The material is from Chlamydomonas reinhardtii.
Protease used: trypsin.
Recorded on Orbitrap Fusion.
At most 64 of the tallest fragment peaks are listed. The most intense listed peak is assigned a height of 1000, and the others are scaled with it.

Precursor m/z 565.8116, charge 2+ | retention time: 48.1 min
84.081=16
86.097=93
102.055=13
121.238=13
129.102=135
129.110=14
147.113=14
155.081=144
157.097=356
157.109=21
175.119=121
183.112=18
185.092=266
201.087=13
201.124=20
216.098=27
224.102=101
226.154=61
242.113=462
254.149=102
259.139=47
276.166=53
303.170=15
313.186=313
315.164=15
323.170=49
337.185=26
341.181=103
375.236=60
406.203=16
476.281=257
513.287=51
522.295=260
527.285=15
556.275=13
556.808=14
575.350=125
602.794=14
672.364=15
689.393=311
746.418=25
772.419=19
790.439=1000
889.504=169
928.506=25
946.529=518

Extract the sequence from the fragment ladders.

The precursor, m/z 565.8116 with charge state 2+, has neutral mass 1129.609 Da.

y series read C-terminus first; origin at water plus a proton (19.018):
y1 175.119: +156.101 = R
y2 276.166: +101.047 = T
y3 375.236: +99.070 = V
y4 476.281: +101.045 = T
y5 575.350: +99.069 = V
y6 689.393: +114.043 = N
y7 790.439: +101.046 = T
y8 889.504: +99.065 = V
y9 946.529: +57.025 = G
MH+ - last y ion: 184.09 = perhaps P + S (order unknown)

b series | from N-terminus | start H+ (1.007):
b2 185.092: +184.085 = perhaps P + S (order unknown)
b3 242.113: +57.021 = G
b4 341.181: +99.068 = V
b6 556.275: +215.094 = perhaps N + T, or Q + S (order unknown)

The steps fix <gap 184.085>GVTNVTVTR, where a mass stands for residues that they leave open.

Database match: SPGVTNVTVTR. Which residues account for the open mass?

184.085 Da is SP, whose residues add up to 184.085.
Total: 1129.609 Da calculated, 1129.609 Da from the precursor.

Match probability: 99%
Fragment ions: y7 at 790.439 | y9 at 946.529 | b3 at 242.113 | a2 at 157.097 | a4 at 313.186 | y6 at 689.393 | b2 at 185.092 | y10^2+ at 522.295 | y4 at 476.281 | y8 at 889.504 | internal PG at 155.081 | y5 at 575.350 | y1 at 175.119 | b4 at 341.181 | internal PGV at 254.149 | b3-H2O at 224.102 | y3 at 375.236 | y2 at 276.166 | y10-H2O^2+ at 513.287 | b4-H2O at 323.170 | y2-NH3 at 259.139 | internal TN at 216.098 | y1-H2O at 157.109 | internal VT at 201.124 | internal VT-H2O at 183.112 | internal VTN at 315.164 | y6-NH3 at 672.364 | prec-H2O^2+ at 556.808 | b6 at 556.275